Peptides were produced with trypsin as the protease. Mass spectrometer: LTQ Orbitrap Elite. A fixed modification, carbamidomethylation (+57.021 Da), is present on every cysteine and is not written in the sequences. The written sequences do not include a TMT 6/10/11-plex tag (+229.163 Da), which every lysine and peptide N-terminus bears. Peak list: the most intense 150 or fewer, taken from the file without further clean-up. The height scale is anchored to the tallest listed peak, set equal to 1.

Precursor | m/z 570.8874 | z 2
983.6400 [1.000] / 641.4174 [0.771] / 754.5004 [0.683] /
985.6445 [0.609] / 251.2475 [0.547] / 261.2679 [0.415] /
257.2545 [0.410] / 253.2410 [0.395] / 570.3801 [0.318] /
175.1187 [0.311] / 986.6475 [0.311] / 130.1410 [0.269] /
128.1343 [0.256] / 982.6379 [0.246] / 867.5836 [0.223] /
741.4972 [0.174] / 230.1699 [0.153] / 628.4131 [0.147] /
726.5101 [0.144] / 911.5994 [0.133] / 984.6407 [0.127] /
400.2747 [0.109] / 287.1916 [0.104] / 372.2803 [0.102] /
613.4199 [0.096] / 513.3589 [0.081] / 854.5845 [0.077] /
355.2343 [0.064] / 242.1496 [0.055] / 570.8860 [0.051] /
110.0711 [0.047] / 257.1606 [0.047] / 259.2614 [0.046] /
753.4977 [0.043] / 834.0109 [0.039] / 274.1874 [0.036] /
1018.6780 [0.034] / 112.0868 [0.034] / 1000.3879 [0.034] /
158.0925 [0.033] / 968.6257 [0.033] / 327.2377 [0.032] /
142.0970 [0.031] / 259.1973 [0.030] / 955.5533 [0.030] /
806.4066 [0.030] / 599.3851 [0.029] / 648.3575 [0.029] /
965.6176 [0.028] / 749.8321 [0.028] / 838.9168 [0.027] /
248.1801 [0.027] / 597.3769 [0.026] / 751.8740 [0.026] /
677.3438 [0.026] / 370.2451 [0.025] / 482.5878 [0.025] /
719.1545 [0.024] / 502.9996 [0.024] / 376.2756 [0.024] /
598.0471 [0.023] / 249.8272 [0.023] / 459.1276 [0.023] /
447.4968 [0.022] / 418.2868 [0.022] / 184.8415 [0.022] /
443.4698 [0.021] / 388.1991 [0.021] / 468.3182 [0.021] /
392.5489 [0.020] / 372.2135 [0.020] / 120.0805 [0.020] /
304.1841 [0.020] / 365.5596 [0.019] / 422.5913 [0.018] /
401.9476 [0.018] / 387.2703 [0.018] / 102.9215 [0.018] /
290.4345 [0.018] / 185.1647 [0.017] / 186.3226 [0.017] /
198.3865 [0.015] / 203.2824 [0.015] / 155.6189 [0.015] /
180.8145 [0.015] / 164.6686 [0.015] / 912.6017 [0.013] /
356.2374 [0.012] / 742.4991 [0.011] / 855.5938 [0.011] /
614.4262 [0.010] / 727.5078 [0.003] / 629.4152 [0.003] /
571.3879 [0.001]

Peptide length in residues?
Its length is 9 residues.

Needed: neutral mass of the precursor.
1139.760 Da; that is (m/z − 1.00728) times 2.

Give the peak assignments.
[(112.09, "Imm-R-NH3"), (128.13, "tag reporter"), (130.14, "tag reporter"), (158.09, "y1-NH3"), (175.12, "y1"), (230.17, "whole tag"), (242.15, "int(IGA)"), (257.16, "y2-NH3"), (259.20, "a1"), (274.19, "y2"), (287.19, "b1"), (355.23, "int(LIGA)"), (356.24, "int(LIGA) isotope"), (370.25, "y3-NH3"), (372.28, "a2"), (387.27, "y3"), (400.27, "b2"), (513.36, "b3"), (570.89, "parent++"), (571.39, "parent++ isotope"), (613.42, "a5"), (614.43, "a5 isotope"), (628.41, "y6"), (629.42, "y6 isotope"), (641.42, "b5"), (726.51, "a6"), (727.51, "a6 isotope"), (741.50, "y7"), (742.50, "y7 isotope"), (754.50, "b6"), (854.58, "y8"), (855.59, "y8 isotope"), (867.58, "b7")]

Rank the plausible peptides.
GLIGALIVR
Estimated confidence: 0.99
Alternative assignments: none in contention

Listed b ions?
b1, b2, b3, b5, b6 and b7.

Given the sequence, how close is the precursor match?
The calculated m/z comes out at 570.8869, for an error of +0.8 ppm.

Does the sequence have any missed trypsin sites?
There are none.